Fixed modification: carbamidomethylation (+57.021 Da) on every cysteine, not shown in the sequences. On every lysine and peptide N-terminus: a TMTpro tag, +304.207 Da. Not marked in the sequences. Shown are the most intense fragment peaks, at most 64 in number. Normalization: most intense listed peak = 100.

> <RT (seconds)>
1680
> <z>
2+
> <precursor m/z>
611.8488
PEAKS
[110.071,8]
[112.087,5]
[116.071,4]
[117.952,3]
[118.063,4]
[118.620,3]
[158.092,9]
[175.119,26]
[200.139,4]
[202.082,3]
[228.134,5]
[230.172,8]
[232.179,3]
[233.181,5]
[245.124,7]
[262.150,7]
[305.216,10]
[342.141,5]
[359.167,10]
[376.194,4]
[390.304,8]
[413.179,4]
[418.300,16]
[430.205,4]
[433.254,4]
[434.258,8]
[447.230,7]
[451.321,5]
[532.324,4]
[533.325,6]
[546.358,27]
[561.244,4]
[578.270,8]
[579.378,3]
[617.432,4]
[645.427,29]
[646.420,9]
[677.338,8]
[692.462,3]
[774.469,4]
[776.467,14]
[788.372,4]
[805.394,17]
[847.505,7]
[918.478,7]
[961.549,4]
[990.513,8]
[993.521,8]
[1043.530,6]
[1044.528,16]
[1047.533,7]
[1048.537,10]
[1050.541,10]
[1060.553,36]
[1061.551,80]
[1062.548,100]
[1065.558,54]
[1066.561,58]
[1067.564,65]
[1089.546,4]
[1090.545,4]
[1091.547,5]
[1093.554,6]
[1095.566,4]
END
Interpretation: LQVMANSR (0.99)
Modifications: only the fixed ones
Formula: C45[13C]7H92N14[15N]2O15S
Mass error: +0.5 ppm
Source protein: Lysine--tRNA ligase (KARS1, Q15046)
Precursor neutral mass: 1221.683 Da
Residues whose order the peaks leave open: none
Fragment assignments: 112.087 (immonium R-NH3); 158.092 (y1-NH3); 175.119 (y1); 245.124 (y2-NH3); 262.150 (y2); 305.216 (whole tag); 359.167 (y3-NH3); 376.194 (y3); 390.304 (a1); 418.300 (b1); 430.205 (y4-NH3); 447.230 (y4); 546.358 (b2); 561.244 (y5-NH3); 578.270 (y5); 617.432 (a3); 645.427 (b3); 677.338 (y6); 776.467 (b4); 788.372 (y7-NH3); 805.394 (y7); 847.505 (b5); 961.549 (b6)

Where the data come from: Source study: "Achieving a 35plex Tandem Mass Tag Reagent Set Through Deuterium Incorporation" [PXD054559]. Organism: Homo sapiens. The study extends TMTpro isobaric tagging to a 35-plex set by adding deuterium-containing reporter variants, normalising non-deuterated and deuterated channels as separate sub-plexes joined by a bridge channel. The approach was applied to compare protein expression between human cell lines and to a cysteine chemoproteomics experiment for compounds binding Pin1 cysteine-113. Recorded for this sample: material: cells. Proteolysis: trypsin. Which fragmentation method? HCD.